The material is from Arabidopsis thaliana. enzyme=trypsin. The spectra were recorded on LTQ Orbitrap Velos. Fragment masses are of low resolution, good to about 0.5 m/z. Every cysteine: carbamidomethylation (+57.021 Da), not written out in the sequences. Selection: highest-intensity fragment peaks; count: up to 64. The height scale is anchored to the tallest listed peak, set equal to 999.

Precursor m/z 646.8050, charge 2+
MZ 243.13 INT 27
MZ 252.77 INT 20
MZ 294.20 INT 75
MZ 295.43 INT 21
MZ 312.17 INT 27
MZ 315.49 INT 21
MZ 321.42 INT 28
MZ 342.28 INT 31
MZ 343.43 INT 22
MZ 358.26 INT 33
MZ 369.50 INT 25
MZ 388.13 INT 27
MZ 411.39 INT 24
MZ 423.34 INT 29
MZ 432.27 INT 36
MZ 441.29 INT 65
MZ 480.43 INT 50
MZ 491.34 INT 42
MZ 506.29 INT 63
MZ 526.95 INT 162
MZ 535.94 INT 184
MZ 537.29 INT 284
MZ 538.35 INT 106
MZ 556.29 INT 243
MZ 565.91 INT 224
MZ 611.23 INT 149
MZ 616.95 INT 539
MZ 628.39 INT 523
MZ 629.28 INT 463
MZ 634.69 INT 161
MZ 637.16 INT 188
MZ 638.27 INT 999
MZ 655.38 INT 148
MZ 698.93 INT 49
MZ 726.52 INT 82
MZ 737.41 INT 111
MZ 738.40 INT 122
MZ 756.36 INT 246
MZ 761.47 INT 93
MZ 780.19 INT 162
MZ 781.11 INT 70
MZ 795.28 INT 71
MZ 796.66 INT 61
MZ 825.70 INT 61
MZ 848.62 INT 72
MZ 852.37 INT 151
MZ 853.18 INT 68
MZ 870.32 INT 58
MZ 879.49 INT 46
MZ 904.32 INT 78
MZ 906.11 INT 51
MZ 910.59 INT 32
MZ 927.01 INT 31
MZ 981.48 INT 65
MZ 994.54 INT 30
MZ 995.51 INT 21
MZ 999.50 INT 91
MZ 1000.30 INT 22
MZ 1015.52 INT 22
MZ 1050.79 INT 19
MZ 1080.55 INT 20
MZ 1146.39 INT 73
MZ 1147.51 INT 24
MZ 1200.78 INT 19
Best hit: (pyro)-QSLEDVTGGEFK (secure)
Elemental formula: C56H85N13O22; Calculated monoisotopic mass: 1291.5932 Da; Share of listed intensity explained: 26%; Backbone bonds with an ion: 8 of 11; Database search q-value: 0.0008; Residues the ladder does not order: Q1-L3
Peak assignments: 312.17 -> b3; 441.29 -> b4; 491.34 -> y9++; 537.29 -> y5; 538.35 -> y5 isotope; 556.29 -> b5; 655.38 -> b6; 737.41 -> y7; 738.40 -> b7-H2O; 756.36 -> b7; 795.28 -> b8-H2O; 852.37 -> y8 or b9-H2O; 870.32 -> b9; 999.50 -> b10; 1000.30 -> b10 isotope; 1146.39 -> b11; 1147.51 -> b11 isotope